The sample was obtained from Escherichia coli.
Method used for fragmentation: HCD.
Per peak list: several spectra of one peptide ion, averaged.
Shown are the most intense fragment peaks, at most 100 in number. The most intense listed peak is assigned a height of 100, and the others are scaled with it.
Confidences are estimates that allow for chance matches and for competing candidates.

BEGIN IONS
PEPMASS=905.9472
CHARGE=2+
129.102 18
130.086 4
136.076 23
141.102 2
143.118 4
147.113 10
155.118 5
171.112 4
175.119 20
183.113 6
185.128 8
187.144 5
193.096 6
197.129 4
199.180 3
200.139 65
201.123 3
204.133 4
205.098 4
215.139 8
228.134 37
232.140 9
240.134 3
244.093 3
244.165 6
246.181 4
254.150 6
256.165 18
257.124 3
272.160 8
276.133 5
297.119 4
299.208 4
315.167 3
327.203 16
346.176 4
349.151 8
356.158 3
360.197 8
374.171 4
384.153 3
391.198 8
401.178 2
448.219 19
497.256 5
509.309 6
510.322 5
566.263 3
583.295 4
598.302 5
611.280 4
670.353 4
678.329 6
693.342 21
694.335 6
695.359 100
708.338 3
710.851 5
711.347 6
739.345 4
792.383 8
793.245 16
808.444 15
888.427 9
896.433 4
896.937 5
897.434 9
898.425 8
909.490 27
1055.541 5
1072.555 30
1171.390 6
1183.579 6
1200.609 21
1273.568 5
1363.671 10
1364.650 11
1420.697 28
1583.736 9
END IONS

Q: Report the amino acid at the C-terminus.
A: Arginine, symbol R.

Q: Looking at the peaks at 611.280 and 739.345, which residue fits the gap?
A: The residue mass of glutamine (Q) is 128.059, which matches the gap of 128.065.

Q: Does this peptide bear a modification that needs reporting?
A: Yes, this peptide has oxidation on F3.

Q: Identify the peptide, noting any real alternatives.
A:
- NIF(ox)GYQYTIPTHQGR: almost certain

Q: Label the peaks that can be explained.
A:
immonium Y 136.076
y(1) 175.119
internal TI-CO 187.144
internal TI-H2O 197.129
a(2) 200.139
internal TI 215.139
b(2) 228.134
y(2) 232.140
internal GYQ 349.151
y(3) 360.197
b(3)-NH3 374.171
internal F(ox)GY 384.153
b(3) 391.198
b(4) 448.219
y(4) 497.256
a(5) 583.295
y(5) 598.302
b(5) 611.280
y(6)-NH3 678.329
y(6) 695.359
y(12)++ 710.851
a(6) 711.347
b(6) 739.345
y(13)++ 792.383
y(7) 808.444
precursor-H2O++ 896.937
precursor-NH3++ 897.434
y(8) 909.490
y(9) 1072.555
y(10)-NH3 1183.579
y(10) 1200.609
y(11) 1363.671
y(12) 1420.697